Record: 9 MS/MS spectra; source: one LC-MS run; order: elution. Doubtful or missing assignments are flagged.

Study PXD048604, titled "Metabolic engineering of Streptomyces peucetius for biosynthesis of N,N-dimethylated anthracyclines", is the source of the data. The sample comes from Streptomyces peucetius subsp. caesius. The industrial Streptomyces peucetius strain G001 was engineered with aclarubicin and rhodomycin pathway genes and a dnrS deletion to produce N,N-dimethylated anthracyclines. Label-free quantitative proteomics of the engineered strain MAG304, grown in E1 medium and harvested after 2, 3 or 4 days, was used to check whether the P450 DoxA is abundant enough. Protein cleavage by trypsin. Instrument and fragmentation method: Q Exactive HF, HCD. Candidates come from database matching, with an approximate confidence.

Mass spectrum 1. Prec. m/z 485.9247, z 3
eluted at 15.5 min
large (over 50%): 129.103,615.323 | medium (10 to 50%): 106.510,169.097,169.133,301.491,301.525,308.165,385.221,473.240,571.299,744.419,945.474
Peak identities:
615.323: y6
308.165: y6++
945.474: y9 +SDK
473.240: y9++
571.299: y11++ +PV
169.097: b2-NH3
Peptide call: KGEPVSDKPNAGTR
Confidence: uncertain, 60%
Could also be: none in contention

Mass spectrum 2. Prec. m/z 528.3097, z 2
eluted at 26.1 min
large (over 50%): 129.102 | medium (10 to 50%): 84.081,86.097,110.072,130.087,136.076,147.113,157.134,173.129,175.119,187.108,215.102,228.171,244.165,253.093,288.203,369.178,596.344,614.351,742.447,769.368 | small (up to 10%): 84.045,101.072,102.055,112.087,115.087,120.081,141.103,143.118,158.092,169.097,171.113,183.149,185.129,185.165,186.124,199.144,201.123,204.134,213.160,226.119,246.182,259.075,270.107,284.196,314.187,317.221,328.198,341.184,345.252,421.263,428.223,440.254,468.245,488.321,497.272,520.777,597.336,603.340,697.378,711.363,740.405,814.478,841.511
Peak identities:
147.113: y1 +K
246.182: y2 +V
345.252: y3 +V
614.351: y6 +PGD
742.447: y7 +K
841.511: y8 +V
421.263: y8++
215.102: b2 +DV
596.344: b6
711.363: b7 +D
129.102: y1-H2O
130.087: y1-NH3
228.171: y2-H2O
597.336: y6-NH3
187.108: a2
270.107: PGD internal
369.178: PGDV internal
468.245: PGDVV internal
84.081: immonium K-NH3
Peptide call: DVVKPGDVVK
Confidence: secure, 99%
Could also be: none in contention
Mass error: +2.4 ppm; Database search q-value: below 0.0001; Protein: RNA-binding transcriptional accessory protein (OGH68_32745, A0ABY6IJ72)

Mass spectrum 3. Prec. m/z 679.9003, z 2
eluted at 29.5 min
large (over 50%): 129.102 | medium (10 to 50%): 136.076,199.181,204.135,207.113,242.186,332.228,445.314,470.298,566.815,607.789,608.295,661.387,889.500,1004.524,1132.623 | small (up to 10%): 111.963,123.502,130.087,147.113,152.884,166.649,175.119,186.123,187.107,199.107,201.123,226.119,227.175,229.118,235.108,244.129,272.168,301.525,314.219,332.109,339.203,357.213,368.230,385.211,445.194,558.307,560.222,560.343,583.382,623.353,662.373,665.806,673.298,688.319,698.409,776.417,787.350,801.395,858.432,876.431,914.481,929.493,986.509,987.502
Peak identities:
147.113: y1 +K
204.135: y2 +G
332.228: y3 +K
445.314: y4 +I
560.343: y5 +D
661.387: y6 +T
776.417: y7 +D
889.500: y8 +L
1004.524: y9 +D
1132.623: y10 +K
566.815: y10++
623.353: y11++ +L
227.175: b2 +IL
470.298: b4 +KD
583.382: b5 +L
698.409: b6 +D
914.481: b8 +TD
129.102: y1-H2O
130.087: y1-NH3
186.123: y2-H2O
187.107: y2-NH3
314.219: y3-H2O
986.509: y9-H2O
987.502: y9-NH3
558.307: y10-NH3++
199.181: a2
201.123: DL-CO internal
229.118: DL internal
242.186: LK internal
244.129: KD internal
332.109: DTD internal
357.213: LKD internal
445.194: DLDT internal
Peptide call: ILKDLDTDIKGK
Confidence: secure, 99%
Could also be: none in contention
Mass error: +3.2 ppm; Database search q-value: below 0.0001; Protein: Hypoxanthine phosphoribosyltransferase (hpt, A0ABY6IHT0)

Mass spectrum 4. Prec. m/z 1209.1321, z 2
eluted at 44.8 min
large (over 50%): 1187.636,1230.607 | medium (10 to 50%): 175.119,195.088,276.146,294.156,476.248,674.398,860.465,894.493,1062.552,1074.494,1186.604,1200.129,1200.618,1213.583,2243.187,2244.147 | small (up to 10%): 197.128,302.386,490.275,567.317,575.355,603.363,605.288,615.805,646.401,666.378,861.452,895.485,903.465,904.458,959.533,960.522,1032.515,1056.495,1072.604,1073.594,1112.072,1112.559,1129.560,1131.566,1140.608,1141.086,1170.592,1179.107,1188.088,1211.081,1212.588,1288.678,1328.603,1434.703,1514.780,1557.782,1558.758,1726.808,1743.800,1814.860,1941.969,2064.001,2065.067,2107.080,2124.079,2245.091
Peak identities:
175.119: y1 +R
476.248: y4 +ATE
605.288: y5 +E
903.465: y8 +AAR
1032.515: y9 +E
1129.560: y10 +P
1230.607: y11 +T
615.805: y11++
1557.782: y14 +VID
1814.860: y17 +AGE
2124.079: y20 +PVL
1062.552: y20++
1112.072: y21++ +V
1140.608: y22++ +G
195.088: b2 +HG
294.156: b3 +V
490.275: b5 +PV
603.363: b6 +L
674.398: b7 +A
860.465: b9 +GE
959.533: b10 +V
1072.604: b11 +I
1187.636: b12 +D
1288.678: b13 +T
1514.780: b15 +PE
1941.969: b19
1212.588: y11-H2O
1213.583: y11-NH3
1328.603: y12-NH3
1726.808: y16-NH3
2107.080: y20-NH3
276.146: b3-H2O
646.401: a7
1200.129: parent-H2O++
1200.618: parent-NH3++
197.128: VP internal
567.317: PVLAGE internal
Peptide call: HGVPVLAGEVIDTPEAAREATER
Confidence: secure, 99%
Could also be: none in contention
Mass error: +6.2 ppm; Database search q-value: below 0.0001; Protein: Succinate--CoA ligase [ADP-forming] subunit beta (sucC, A0ABY6IA98)

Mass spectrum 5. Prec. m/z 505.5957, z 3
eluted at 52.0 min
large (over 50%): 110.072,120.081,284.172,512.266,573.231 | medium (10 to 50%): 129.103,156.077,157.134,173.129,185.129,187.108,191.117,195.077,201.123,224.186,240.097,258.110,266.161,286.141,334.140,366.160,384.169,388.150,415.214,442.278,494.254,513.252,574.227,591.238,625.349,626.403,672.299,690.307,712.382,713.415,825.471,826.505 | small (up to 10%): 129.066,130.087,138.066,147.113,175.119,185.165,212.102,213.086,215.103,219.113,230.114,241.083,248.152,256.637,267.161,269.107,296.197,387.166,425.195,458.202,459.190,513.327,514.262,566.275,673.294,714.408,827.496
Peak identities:
147.113: y1 +K
284.172: y2 +H
415.214: y3 +M
512.266: y4 +P
256.637: y4++
625.349: y5 +L
712.382: y6 +S
825.471: y7 +L
258.110: b2 +QE
591.238: b5 +FAD
690.307: b6 +V
129.103: y1-H2O
130.087: y1-NH3
266.161: y2-H2O
494.254: y4-H2O
240.097: b2-H2O
241.083: b2-NH3
387.166: b3-H2O
388.150: b3-NH3
458.202: b4-H2O
459.190: b4-NH3
573.231: b5-H2O
672.299: b6-H2O
230.114: a2
173.129: LS-CO internal
187.108: DV-CO internal
191.117: FA-CO internal
201.123: LS internal
215.103: DV internal
219.113: FA internal
269.107: MH internal
286.141: ADV internal
334.140: FAD internal
366.160: PMH internal
110.072: immonium H
120.081: immonium F
Peptide call: QEFADVLSLPMHK
Confidence: secure, 99%
Could also be: none in contention
Mass error: +3.5 ppm; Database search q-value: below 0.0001

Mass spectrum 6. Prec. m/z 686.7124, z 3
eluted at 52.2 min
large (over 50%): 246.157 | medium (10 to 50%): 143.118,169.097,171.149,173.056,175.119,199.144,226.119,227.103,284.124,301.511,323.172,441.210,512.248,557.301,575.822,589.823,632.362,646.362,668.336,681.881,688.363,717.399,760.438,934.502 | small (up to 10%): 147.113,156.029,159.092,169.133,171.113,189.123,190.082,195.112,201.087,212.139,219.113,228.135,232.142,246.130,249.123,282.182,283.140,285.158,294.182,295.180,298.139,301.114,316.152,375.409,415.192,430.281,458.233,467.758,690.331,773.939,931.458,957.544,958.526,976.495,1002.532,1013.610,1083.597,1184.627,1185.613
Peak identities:
190.082: y2 +NG
415.192: y4 +PQ
512.248: y5 +P
171.113: b2 +LG
934.502: b8
467.758: b8++
589.823: b10++ +PF
646.362: b11++ +I
681.881: b12++ +A
717.399: b13++ +A
773.939: b14++ +L
173.056: y2-NH3
301.114: y3-NH3
143.118: a2
282.182: ALP internal
323.172: PPQ internal
Peptide call: LGLIERDHPFIAALPPQNG
Confidence: secure, 99%
Could also be: none in contention
Mass error: +4.6 ppm; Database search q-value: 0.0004; Protein: Ferredoxin (OGH68_23975, A0ABY6IB53)

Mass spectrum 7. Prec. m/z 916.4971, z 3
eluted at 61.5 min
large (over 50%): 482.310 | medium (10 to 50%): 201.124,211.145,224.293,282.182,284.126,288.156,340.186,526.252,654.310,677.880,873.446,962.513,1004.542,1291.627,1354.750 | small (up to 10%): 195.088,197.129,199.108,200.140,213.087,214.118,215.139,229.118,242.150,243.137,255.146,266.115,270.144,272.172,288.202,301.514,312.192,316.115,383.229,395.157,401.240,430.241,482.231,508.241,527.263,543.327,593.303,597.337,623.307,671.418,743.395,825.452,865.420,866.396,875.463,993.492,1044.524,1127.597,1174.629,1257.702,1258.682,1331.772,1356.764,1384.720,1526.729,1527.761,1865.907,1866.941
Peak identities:
272.172: y2 +PR
482.310: y4 +PL
597.337: y5 +D
825.452: y7 +LD
962.513: y8 +H
1257.702: y11 +PVV
1354.750: y12 +P
677.880: y12++
201.124: b2 +LS
401.240: b4 +VT
255.146: y2-NH3
282.182: b3-H2O
383.229: b4-H2O
197.129: PV internal
199.108: TP internal
211.145: PI internal
213.087: DP internal
229.118: DL internal
270.144: SVT-H2O internal
284.126: PAD internal
288.156: SVT internal
312.192: TPI internal
340.186: PIE internal
526.252: PADLE internal
623.307: PIEPAD internal
654.310: PADLEQ internal
Peptide call: LSVTPIEPADLEQPPVVHLDDPLPR
Confidence: probable, 90%
Could also be: none in contention
Mass error: +5.6 ppm; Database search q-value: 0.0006; Protein: Betaine/proline/choline family ABC transporter ATP-binding protein (OGH68_20465, A0ABY6I9A9)

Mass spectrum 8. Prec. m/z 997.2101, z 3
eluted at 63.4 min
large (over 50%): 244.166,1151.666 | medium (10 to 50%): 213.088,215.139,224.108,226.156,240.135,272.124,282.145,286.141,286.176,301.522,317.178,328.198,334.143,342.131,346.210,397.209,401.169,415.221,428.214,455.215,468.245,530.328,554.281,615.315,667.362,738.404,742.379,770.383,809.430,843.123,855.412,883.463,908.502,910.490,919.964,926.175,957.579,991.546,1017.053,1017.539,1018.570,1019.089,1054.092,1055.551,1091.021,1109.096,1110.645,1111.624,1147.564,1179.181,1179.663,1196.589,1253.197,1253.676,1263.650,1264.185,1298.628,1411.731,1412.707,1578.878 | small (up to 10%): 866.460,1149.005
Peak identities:
244.166: y2 +PK
1151.666: y11
1578.878: y15
286.141: b3 +GEV
401.169: b4 +D
855.412: b8
1298.628: b12
1411.731: b13 +L
919.964: b17++
1196.589: b22++
226.156: y2-H2O
334.143: DFA internal
342.131: PDE internal
428.214: PTTQ internal
455.215: PDEL internal
554.281: PDELV internal
Peptide call: GEVDFAVHSLKDLPTTQPDELVLAAVPK
Confidence: probable, 90%
Could also be: none in contention
Mass error: +9.2 ppm; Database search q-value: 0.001

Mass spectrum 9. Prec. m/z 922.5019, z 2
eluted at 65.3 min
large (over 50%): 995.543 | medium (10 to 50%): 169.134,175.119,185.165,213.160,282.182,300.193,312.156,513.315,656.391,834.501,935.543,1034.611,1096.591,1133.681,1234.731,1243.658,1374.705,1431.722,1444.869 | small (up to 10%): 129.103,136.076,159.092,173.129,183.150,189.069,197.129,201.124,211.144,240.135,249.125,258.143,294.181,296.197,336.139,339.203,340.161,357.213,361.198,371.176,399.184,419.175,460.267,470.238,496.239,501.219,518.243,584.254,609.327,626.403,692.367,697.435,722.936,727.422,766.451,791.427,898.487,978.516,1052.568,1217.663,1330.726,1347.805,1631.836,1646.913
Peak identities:
175.119: y1 +R
361.198: y2 +W
460.267: y3 +V
656.391: y5 +PV
727.422: y6 +A
898.487: y8 +GN
995.543: y9 +P
1096.591: y10 +T
1243.658: y11 +F
1374.705: y12 +M
1431.722: y13 +G
1631.836: y15 +SI
213.160: b2 +VI
300.193: b3 +S
978.516: y9-NH3
282.182: b3-H2O
185.165: a2
169.134: PV-CO internal
173.129: IS-CO internal
189.069: GM internal
197.129: PV internal
201.124: IS internal
240.135: SIG-H2O internal
249.125: FT internal
258.143: SIG internal
296.197: PVV internal
336.139: GMF internal
340.161: PGNA internal
159.092: immonium W
Peptide call: VISIGMFTPGNAPVVWR
Confidence: secure, 99%
Could also be: none in contention
Mass error: +4.2 ppm; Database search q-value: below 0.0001; Protein: Iron-sulfur cluster carrier protein (OGH68_24060, A0ABY6IE63)